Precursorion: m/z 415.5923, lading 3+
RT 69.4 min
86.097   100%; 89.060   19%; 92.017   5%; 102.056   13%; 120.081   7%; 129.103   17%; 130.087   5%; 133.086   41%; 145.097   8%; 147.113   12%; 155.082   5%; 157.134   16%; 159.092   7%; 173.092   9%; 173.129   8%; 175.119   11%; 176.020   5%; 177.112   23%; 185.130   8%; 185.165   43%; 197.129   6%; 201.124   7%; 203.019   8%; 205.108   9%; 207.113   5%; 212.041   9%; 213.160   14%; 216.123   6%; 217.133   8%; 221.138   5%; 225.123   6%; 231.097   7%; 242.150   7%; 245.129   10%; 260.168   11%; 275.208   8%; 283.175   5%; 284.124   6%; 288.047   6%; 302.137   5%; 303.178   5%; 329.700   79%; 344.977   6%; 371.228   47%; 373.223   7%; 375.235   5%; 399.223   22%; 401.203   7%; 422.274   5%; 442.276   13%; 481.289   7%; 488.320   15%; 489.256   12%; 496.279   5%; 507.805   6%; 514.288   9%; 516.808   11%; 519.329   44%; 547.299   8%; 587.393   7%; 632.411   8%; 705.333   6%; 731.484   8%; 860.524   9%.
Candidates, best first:
- VLATEVIPFKK: almost certain, 99%
Formula: C60H101N13O15 | Calculated mass: 1243.7540 Da | Precursor error: +0.9 ppm | Matched intensity: 43% | Bond coverage: 9 of 10 | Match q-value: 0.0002 | Protein: Phosphatidylinositol-3-phosphatase SAC1 (WBGene00272030, A0A2A6BN31) | Position in protein: 103-113 | Species: Pristionchus pacificus | Measured neutral mass: 1243.755 Da
Assigned peaks:
86.097: Imm-L/I
519.329: y4
185.165: a2
129.103: y1-H2O
213.160: b2
102.056: Imm-E
147.113: y1
260.168: y4^2
516.808: y9^2
860.524: y7
514.288: b5
632.411: y5
731.484: y6
275.208: y2
120.081: Imm-F
401.203: int. ATEV
481.289: y8^2
373.223: int. PFK
507.805: y9-H2O^2
284.124: int. ATE-H2O
130.087: y1-NH3
302.137: int. ATE
496.279: b5-H2O
422.274: y3

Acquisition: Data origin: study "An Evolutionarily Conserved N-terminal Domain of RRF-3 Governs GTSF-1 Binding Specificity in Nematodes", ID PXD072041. The study's record names Caenorhabditis briggsae and Pristionchus pacificus. The study tests whether the nematode GTSF-1 binds the RNA-dependent RNA polymerase RRF-3, rather than PIWI, across nematode species, and maps the binding domain. Immunoprecipitation with mass spectrometry of GTSF-1 from gravid adult lysates of C. briggsae and P. pacificus was compared with rabbit IgG control pull-downs or gtsf-1 deletion animals, with 4 biological replicates. Sample details: material: whole animals (gravid adults); genotype: wild type; treatment: IgG control (rabbit IgG); time: adult; extract: immunoprecipitation. Peptides were produced with trypsin as the protease. Acquired on Q Exactive Plus with HCD.